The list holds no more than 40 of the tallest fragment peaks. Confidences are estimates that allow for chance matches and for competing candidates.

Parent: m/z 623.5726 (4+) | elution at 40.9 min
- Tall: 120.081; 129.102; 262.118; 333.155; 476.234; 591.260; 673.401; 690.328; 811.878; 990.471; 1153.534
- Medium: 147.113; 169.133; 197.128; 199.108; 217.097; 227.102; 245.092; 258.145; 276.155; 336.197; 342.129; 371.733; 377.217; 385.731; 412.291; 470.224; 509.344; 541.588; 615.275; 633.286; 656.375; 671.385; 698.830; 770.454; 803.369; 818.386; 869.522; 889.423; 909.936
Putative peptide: FNALKVPVPEDKYTAQVDAEEK
P(correct): 99%
Close rivals: none close
Modified residues: none; Formula: C112H175N27O37; Theoretical neutral mass: 2490.2642 Da; Precursor mass error: -1.2 ppm; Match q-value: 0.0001; Species: Homo sapiens; Observed mass: 2490.261 Da
Matched peaks:
F immonium 120.081
y1-18 129.102
y1 147.113
internal VP-28 169.133
internal VP 197.128
internal PE-28 199.108
internal PE 227.102
b2-17 245.092
y2-18 258.145
b2 262.118
y2 276.155
b3 333.155
internal PED 342.129
b7-17(2+) 377.217
b7(2+) 385.731
internal ALKV 412.291
internal PEDK 470.224
y4 476.234
y14(3+) 541.588
y5 591.260
internal PEDKY 633.286
b6-17 656.375
b6 673.401
y6 690.328
y12(2+) 698.830
b7 770.454
y14-17(2+) 803.369
y14(2+) 811.878
y7 818.386
b8 869.522
y8 889.423
y16(2+) 909.936
y9 990.471
y10 1153.534

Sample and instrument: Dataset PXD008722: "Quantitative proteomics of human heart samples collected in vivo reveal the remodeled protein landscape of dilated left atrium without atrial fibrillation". The sample comes from Homo sapiens. Experimental condition: material: right atrium biopsy; clinical group: mitral valve regurgitation; fraction: 2. Peptides were produced with trypsin as the protease. Note that the data were acquired on Q Exactive with HCD fragmentation.